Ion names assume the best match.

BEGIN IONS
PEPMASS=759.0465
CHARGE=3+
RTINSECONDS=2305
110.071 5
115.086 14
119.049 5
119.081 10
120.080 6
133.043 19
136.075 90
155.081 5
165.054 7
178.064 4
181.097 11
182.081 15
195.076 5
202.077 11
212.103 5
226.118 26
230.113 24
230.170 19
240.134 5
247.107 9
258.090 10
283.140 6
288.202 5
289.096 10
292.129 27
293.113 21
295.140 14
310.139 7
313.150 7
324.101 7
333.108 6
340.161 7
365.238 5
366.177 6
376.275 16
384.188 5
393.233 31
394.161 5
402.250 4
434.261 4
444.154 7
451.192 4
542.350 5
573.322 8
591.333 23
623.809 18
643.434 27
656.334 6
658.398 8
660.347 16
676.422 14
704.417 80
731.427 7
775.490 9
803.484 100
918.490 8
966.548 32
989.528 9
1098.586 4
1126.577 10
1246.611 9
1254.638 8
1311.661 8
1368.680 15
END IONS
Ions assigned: y1 +Y at 182.081, y2 +Q at 310.139, b1 +(tmt)-Y at 393.233, b3 +PT at 591.333, b4 +L at 704.417, b5 +V at 803.484, b6 +Y at 966.548, b7 +C(cam) at 1126.577, b8 +Q at 1254.638, b9 +G at 1311.661, b10 +G at 1368.680, y2-H2O at 292.129, y2-NH3 at 293.113, y3-NH3 at 394.161, b3-H2O at 573.322, a1 at 365.238, a4 at 676.422, a5 at 775.490, a7 at 1098.586, internal GP at 155.081, internal GGP at 212.103, internal PQ at 226.118, internal TQ at 230.113, internal GPQ at 283.140, internal C(cam)Q at 289.096, internal PQS-H2O at 295.140, internal PQS at 313.150, internal YC(cam) at 324.101, internal QGGP at 340.161, internal PQSA at 384.188, immonium C(cam) at 133.043, immonium Y at 136.075, whole tag at 230.170
Best candidate: (tmt)-YPTLVYC(cam)QGGPQSALTQY
Match confidence: firm, 99%
Formula: C100[13C]4H156N23[15N]O31S | Explained intensity: 71% | Cleavages seen: 11 of 17 | Residues whose order the peaks leave open: P2-T3, P11-T16

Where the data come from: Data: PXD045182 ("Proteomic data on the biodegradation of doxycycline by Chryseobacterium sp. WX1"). The specimen is from Chryseobacterium sp. P567. The sample: strain: WX1; material: cells; time: 24 h; medium: doxycycline degradation medium. The protease here was trypsin. The peptide ions were fragmented by HCD; the mass spectrometer was Orbitrap Exploris 480.